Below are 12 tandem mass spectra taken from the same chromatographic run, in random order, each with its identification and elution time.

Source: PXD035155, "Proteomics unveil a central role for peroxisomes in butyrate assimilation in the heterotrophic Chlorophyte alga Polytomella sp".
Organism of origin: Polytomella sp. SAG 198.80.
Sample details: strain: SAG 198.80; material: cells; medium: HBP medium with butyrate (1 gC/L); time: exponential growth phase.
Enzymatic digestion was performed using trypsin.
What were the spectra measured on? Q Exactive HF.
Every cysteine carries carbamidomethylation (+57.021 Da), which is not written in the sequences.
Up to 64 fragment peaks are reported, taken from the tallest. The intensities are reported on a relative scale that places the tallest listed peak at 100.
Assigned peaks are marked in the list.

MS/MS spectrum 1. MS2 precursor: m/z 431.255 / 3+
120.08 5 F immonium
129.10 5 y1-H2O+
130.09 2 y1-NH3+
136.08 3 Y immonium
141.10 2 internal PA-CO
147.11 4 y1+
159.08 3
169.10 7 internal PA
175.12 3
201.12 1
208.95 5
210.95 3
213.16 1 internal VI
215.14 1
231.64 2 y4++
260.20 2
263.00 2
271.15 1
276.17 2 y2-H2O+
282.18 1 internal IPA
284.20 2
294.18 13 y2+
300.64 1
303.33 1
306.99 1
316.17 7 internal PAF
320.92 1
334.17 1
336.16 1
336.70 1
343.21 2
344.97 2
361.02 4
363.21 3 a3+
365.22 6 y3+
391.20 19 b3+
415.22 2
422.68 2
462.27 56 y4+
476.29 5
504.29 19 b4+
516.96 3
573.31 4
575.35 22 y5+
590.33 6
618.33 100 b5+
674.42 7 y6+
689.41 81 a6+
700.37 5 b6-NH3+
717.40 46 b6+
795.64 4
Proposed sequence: RYALNVIPAFK
Conf.: secure
Eluted at 33.4 min

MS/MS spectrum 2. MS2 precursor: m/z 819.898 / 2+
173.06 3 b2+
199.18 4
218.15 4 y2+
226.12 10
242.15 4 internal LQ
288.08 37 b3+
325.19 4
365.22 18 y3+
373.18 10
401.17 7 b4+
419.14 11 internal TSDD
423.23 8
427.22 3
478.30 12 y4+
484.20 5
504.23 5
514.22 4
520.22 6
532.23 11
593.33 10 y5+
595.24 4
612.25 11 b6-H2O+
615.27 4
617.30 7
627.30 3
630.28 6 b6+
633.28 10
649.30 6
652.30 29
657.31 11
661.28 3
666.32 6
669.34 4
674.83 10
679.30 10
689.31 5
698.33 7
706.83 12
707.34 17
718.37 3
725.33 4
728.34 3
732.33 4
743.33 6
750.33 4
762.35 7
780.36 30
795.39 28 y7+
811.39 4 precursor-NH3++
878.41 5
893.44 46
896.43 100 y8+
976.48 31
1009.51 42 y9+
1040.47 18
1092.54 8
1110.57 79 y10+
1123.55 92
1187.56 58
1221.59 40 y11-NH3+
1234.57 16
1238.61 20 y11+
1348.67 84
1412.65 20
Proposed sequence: DGDLQTITSDDIFAK
Conf.: secure
Probably mixed in: IIPQFM[Oxidation]LQGGDFTR, 2+, precursor 819.92. Ions: 423.23 is y3+, 652.30 is y6+, 780.36 is y7+, 893.44 is y8+, 1187.56 is y10+
Eluted at 39.4 min

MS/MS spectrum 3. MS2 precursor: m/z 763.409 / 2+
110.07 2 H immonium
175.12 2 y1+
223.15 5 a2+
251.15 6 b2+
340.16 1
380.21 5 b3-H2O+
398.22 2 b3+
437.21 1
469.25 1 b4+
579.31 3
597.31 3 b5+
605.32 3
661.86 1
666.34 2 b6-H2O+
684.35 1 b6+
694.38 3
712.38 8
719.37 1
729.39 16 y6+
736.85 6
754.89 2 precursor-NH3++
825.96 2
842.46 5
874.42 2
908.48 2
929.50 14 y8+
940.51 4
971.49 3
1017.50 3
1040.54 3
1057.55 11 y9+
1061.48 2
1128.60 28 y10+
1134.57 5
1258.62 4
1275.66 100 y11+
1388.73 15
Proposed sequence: HLFAQSIPTLQDR
Conf.: secure
Eluted at 27.3 min

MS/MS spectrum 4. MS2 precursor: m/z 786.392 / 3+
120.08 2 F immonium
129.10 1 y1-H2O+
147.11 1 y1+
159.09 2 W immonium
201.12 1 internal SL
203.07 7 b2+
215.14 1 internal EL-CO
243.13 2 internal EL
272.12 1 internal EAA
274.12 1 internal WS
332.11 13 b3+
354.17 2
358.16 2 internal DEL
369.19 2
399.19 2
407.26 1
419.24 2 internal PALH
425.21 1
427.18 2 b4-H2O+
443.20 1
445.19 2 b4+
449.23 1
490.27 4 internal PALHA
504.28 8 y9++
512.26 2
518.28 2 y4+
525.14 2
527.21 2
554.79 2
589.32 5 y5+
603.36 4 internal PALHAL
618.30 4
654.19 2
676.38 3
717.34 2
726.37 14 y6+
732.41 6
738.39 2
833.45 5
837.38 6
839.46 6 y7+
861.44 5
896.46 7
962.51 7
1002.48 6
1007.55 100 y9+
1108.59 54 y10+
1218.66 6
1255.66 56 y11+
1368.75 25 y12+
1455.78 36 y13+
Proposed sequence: SDELEAAWSLFTPALHALEEK
Conf.: secure
Eluted at 64.8 min

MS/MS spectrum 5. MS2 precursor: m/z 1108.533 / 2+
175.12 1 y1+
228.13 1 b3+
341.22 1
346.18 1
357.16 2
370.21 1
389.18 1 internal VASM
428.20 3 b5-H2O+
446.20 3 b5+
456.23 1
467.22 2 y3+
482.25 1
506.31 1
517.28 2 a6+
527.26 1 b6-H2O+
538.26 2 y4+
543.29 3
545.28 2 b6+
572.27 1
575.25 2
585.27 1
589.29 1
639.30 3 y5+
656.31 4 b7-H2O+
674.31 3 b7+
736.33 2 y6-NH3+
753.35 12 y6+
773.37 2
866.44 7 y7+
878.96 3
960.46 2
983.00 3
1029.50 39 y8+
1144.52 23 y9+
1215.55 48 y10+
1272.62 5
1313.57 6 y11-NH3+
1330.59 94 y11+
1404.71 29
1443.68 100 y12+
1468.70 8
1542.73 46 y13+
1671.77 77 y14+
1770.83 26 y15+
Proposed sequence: GVASMVEVIDADYINTAYER
Conf.: secure
Eluted at 54.3 min

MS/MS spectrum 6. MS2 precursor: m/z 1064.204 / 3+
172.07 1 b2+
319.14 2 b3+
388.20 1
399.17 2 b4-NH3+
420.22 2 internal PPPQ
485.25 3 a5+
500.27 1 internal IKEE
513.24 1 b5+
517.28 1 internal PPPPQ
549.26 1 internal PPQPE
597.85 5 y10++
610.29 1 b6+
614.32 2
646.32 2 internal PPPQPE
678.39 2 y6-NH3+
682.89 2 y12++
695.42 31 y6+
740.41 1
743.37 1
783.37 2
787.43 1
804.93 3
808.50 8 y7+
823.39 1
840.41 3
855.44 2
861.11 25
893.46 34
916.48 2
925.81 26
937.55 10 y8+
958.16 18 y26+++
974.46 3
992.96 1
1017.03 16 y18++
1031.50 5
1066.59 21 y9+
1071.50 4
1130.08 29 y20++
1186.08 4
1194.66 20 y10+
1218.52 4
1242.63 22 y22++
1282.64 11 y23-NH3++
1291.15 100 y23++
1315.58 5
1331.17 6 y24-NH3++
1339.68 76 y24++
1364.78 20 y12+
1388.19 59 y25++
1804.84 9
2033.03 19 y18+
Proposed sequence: GNFPPPPPQPEPNVDENGIKEELPPVVQR
Conf.: probable
Eluted at 35.5 min

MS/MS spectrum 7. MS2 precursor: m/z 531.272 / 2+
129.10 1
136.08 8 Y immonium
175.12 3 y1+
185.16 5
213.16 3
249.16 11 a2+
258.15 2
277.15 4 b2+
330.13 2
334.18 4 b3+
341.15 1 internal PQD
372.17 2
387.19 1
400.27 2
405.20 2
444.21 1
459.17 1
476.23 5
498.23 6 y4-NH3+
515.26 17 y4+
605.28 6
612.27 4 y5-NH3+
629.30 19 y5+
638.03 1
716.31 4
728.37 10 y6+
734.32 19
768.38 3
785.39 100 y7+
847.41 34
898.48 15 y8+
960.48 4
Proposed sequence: YLGVNPQDR
Conf.: secure
Eluted at 14.2 min

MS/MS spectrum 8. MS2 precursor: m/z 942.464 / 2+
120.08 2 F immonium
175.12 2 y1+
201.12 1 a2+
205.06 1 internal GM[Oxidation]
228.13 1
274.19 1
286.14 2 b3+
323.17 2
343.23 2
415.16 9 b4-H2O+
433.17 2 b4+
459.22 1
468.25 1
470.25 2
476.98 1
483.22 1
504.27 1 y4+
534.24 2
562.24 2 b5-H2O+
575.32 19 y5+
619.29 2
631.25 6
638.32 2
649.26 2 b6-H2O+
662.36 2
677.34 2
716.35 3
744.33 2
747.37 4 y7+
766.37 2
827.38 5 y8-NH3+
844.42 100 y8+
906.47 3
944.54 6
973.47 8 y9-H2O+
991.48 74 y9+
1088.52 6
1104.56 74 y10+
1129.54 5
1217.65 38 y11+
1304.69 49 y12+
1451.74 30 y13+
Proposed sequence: EVGM[Oxidation]FSLLFPGDASLER
Conf.: secure
Eluted at 52.5 min

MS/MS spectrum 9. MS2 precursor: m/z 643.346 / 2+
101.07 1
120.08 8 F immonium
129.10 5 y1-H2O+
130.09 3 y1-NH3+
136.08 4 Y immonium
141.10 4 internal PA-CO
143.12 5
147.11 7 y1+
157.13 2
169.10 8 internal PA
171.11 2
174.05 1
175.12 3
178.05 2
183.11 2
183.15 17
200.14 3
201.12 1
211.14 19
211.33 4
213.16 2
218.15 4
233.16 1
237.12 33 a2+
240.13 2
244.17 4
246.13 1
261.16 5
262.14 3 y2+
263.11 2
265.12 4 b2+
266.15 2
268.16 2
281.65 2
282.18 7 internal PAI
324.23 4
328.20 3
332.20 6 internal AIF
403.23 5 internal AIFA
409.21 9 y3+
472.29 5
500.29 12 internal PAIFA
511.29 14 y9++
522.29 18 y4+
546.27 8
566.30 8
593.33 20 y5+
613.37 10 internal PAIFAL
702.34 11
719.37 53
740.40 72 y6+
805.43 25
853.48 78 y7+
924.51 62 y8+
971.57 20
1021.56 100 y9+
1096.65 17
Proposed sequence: TYPAIFALFDK
Conf.: secure
Eluted at 58.8 min

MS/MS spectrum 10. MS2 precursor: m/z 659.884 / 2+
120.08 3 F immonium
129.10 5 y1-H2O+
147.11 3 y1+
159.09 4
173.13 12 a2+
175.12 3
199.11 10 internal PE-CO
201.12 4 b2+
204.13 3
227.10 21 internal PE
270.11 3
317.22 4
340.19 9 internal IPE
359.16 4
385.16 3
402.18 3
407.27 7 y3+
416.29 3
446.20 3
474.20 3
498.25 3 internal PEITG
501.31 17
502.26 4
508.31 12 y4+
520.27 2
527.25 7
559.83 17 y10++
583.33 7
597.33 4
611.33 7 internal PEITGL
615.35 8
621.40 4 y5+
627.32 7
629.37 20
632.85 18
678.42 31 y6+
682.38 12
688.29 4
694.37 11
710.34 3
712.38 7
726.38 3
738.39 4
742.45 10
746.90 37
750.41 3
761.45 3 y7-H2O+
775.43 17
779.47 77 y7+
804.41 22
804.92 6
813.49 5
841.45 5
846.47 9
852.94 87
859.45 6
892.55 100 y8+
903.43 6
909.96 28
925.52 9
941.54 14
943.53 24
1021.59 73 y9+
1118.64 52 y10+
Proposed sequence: SIPEITGLTFLK
Conf.: secure
Eluted at 50.4 min

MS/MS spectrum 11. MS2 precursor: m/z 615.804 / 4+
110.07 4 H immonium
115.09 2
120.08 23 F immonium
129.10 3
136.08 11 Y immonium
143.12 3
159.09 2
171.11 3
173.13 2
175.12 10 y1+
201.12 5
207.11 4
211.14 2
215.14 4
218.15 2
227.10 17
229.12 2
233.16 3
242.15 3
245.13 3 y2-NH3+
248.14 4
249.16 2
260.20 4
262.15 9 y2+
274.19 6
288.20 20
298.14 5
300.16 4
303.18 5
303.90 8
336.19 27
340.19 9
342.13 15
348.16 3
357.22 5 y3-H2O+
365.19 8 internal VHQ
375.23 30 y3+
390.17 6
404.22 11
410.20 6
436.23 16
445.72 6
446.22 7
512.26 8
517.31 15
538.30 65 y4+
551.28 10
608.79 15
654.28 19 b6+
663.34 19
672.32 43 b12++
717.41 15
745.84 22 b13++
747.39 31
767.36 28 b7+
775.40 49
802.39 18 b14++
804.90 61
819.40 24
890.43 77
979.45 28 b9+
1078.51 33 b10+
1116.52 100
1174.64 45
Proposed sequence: SNSLHDLPDVHQFLDGFYLSR
Conf.: secure
Eluted at 52.2 min

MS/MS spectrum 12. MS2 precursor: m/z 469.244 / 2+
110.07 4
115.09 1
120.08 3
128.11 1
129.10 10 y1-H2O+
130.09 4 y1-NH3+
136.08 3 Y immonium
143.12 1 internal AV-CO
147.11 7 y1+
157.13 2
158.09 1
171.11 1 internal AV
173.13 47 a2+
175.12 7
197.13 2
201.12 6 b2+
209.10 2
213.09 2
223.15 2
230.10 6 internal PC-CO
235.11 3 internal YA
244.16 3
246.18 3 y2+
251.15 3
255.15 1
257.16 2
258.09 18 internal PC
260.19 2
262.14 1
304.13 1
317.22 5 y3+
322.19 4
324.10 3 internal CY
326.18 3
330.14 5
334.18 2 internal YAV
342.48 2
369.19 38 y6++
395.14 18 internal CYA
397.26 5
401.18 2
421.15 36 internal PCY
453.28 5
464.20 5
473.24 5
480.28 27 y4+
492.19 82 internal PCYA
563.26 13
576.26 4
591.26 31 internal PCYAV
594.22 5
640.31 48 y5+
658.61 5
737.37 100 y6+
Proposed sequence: SLPCYAVK
Conf.: secure
Eluted at 15.3 min